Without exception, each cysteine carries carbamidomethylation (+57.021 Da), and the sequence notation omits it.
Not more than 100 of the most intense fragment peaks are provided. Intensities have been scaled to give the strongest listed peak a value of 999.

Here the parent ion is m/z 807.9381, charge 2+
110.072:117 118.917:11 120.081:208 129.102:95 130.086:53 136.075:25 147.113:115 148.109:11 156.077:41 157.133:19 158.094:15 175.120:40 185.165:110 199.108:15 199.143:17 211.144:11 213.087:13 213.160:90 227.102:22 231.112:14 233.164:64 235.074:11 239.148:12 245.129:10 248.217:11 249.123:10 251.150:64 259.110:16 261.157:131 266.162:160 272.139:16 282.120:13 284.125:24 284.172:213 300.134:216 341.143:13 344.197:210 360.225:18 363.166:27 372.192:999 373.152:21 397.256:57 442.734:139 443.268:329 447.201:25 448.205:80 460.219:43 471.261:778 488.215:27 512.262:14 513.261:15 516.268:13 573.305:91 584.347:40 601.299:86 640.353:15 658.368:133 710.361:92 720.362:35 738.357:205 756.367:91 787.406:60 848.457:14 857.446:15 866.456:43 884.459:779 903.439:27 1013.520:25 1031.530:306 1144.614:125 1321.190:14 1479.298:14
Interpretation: (pyro)-QFIVLFPEGGFLHK
Assignment confidence: confident
Molecular formula: C81H115N17O18; Explained intensity: 78%; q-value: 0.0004; Neutral mass: 1613.862 Da; Order not shown by the fragments: Q1-F2, G9-F11
Peak assignments: imm. H at 110.072, imm. F at 120.081, y1-H2O at 129.102, y1-NH3 at 130.086, y1 at 147.113, int. IV-CO at 185.165, int. PE-CO at 199.108, int. IV at 213.160, int. PE at 227.102, a2 at 231.112, int. FP at 245.129, int. LH at 251.150, b2 at 259.110, y2-H2O at 266.162, int. PEG at 284.125, y2 at 284.172, int. PEGG at 341.143, a3 at 344.197, b3 at 372.192, y3 at 397.256, y8²⁺ at 442.734, a4 at 443.268, b4 at 471.261, int. PEGGF at 488.215, y9²⁺ at 516.268, b5 at 584.347, int. PEGGFL at 601.299, y6 at 658.368, y7 at 787.406, y8-H2O at 866.456, y8 at 884.459, y9-H2O at 1013.520, y9 at 1031.530, y10 at 1144.614

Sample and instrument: Organisms in this study: Spodoptera frugiperda and Trichoplusia ni. Sample details: strain: Sf21; material: cells; extract: tryptic peptides, high pH reversed-phase prefractionated; method: MaxQuant Andromeda peak list, HCD FTMS. Proteins were cut into peptides with trypsin. Charge deconvolution was applied to those fragments whose charge was readable.